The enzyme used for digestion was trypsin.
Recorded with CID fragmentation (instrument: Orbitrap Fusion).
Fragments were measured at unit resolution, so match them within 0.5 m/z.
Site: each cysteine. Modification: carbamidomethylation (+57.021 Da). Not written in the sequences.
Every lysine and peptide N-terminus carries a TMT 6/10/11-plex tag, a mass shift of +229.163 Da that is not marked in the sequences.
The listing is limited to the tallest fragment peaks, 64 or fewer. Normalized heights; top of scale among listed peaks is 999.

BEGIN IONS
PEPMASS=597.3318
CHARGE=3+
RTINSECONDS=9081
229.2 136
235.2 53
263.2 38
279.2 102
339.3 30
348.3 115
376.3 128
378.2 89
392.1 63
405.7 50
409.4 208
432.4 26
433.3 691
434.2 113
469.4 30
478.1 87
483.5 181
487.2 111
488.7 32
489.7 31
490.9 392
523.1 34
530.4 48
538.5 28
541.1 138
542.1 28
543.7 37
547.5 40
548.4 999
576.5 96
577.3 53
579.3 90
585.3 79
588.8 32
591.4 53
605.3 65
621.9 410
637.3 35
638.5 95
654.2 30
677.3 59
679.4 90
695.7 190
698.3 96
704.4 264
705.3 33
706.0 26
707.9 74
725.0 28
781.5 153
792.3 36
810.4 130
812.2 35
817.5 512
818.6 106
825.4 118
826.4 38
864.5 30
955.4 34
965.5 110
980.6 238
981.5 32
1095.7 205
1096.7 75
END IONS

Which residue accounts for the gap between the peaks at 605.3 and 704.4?
It works out to 99.1, which fits valine (V) (residue mass 99.1).

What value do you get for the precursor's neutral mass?
1788.974 Da [(m/z − 1.00728) × 3].

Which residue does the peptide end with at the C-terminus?
K, that is, lysine.

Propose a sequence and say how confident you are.
VFEVLYDFDGK
Estimated confidence: confident, 99%

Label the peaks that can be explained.
y4 2+: 348.3
y1: 376.3
y5 2+: 405.7
b5 2+: 409.4
y2: 433.3
y2 isotope: 434.2
y6 2+: 487.2
b6 2+: 490.9
y3-H2O: 530.4
y7 2+: 543.7
b7 2+ or y3: 548.4
b3: 605.3
b8 2+: 621.9
y4-H2O: 677.3
b9 2+: 679.4
b4: 704.4
b4 isotope: 705.3
b10 2+: 707.9
y5: 810.4
b5: 817.5
b5 isotope: 818.6
y6-H2O: 955.4
b6: 980.6
b6 isotope: 981.5
b7: 1095.7
b7 isotope: 1096.7

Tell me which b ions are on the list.
b3, b4, b5, b6, b7, b8, b9 and b10.

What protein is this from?
SH3 domain protein (PAPYR_4207, A0ABQ8UST8), residues 6 to 16.